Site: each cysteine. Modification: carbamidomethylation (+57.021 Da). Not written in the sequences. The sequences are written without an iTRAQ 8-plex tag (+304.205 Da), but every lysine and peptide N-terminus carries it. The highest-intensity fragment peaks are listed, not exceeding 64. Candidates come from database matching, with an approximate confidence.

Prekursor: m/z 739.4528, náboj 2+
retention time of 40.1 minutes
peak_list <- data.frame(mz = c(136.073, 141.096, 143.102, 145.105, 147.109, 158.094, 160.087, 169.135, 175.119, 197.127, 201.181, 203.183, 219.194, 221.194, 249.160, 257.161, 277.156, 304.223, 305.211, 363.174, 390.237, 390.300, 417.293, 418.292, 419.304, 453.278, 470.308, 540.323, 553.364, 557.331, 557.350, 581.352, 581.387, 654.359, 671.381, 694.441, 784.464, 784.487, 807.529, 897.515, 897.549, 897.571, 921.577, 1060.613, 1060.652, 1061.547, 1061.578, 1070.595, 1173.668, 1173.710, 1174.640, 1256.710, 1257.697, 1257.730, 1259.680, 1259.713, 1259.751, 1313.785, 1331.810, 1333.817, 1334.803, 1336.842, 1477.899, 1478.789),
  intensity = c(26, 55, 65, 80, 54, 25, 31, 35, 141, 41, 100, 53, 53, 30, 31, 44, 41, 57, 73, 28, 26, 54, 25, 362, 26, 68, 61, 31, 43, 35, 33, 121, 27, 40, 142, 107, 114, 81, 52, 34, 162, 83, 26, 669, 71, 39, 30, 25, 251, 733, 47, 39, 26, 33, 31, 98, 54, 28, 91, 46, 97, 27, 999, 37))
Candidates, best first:
- LYLINSPVVR: 99%
Precursor mass error: -4.1 ppm
Explained intensity: 54%
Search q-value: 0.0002
Source protein: Isoleucine--tRNA ligase, cytoplasmic (Iars1, Q8BU30)
Taxon: Mus musculus
Precursor neutral mass: 1476.891 Da
Peak identities:
y1+ +R	175.119
y4+ +PVV	470.308
y5+ +S	557.331
y6+ +N	671.381
y7+ +I	784.464
y8+ +L	897.549
y9+ +Y	1060.613
b1+ +L	418.292
b2+ +Y	581.352
b3+ +L	694.441
b4+ +I	807.529
b5+ +N	921.577
y1-NH3+	158.094
y2-NH3+	257.161
y4-NH3+	453.278
y5-NH3+	540.323
y6-NH3+	654.359
a1+	390.300
a2+	553.364
precursor+	1477.899
YLI internal	390.237
immonium Y	136.073
intact tag	305.211

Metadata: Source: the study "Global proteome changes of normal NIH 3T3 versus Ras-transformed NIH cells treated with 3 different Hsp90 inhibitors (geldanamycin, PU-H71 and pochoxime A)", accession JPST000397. The biological material was derived from Mus musculus. Sample details: material: cultured fibroblast cells; time: 24 h treatment; medium: DMEM with 10% fetal bovine serum; mixed in run: normal NIH-3T3 and Ras-transformed NIH-3T3 cells treated with vehicle (DMSO), geldanamycin, PU-H71 or pochoxime A. The peptides result from digestion with trypsin. Mass spectrometer used: TripleTOF 5600.